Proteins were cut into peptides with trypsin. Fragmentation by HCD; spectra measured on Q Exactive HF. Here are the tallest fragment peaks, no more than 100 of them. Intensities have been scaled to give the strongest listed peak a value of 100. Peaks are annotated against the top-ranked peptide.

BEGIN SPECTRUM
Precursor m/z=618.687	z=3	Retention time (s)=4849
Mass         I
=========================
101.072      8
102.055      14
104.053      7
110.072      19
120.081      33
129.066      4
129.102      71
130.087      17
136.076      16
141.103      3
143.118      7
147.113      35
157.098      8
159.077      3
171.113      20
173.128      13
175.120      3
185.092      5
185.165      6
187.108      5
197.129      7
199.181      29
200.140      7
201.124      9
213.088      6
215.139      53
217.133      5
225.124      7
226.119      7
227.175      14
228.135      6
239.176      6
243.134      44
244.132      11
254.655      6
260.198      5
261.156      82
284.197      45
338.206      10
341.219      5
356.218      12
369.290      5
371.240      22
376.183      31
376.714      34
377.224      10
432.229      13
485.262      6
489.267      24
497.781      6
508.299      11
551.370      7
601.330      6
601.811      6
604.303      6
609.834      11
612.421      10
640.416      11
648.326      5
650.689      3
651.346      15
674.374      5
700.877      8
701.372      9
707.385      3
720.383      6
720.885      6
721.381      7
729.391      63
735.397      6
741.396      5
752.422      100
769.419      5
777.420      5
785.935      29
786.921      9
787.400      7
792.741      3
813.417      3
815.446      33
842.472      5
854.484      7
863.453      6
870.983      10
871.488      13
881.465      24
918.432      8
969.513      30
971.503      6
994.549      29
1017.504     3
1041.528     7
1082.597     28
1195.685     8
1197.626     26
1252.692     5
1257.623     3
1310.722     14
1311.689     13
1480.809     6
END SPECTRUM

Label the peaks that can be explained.
* 147.113 = y1
* 261.156 = y2
* 376.183 = y3
* 489.267 = y4
* 601.811 = y10^2+
* 651.346 = y11^2+
* 700.877 = y12^2+
* 729.391 = y13^2+
* 785.935 = y14^2+
* 842.472 = y15^2+
* 870.983 = y16^2+
* 171.113 = b2
* 284.197 = b3
* 854.484 = b16^2+
* 129.102 = y1-H2O
* 130.087 = y1-NH3
* 244.132 = y2-NH3
* 720.383 = y13-H2O^2+
* 720.885 = y13-NH3^2+
* 777.420 = y14-NH3^2+
* 143.118 = a2
* 341.219 = int(GIIG)
* 101.072 = imm Q
* 721.381 = y13-NH3^2+ M+1
* 871.488 = y16^2+ M+1

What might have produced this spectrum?
LGIIGVVNRSQLDIN(deam)NK (prob. 0.98)

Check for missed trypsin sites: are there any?
1 left uncut: after R9.

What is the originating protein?
Dynamin-1-like protein (Dnm1l, Q8K1M6), residues 239 to 255.